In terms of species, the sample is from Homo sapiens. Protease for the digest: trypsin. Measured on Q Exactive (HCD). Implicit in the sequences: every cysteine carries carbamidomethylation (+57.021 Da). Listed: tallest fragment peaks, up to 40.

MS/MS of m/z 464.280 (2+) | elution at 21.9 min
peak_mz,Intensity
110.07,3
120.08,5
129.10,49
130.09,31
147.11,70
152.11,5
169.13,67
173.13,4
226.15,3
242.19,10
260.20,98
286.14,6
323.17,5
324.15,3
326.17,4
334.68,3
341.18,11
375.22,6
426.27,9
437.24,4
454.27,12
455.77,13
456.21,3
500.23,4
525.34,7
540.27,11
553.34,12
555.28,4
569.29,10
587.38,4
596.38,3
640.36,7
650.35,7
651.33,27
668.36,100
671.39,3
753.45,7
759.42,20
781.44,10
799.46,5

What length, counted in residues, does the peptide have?
Length: 8 residues.

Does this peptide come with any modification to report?
Yes, namely deamidation on Q2.

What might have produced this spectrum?
KQ(deam)APELLK
Estimated confidence: 95%

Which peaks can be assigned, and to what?
147.11 -> y1, 260.20 -> y2, 799.46 -> y7, 555.28 -> b5, 668.36 -> b6, 334.68 -> b6++, 781.44 -> b7, 129.10 -> y1-H2O, 130.09 -> y1-NH3, 242.19 -> y2-H2O, 650.35 -> b6-H2O, 651.33 -> b6-NH3, 326.17 -> b6-NH3++, 640.36 -> a6, 753.45 -> a7, 455.77 -> parent-NH3++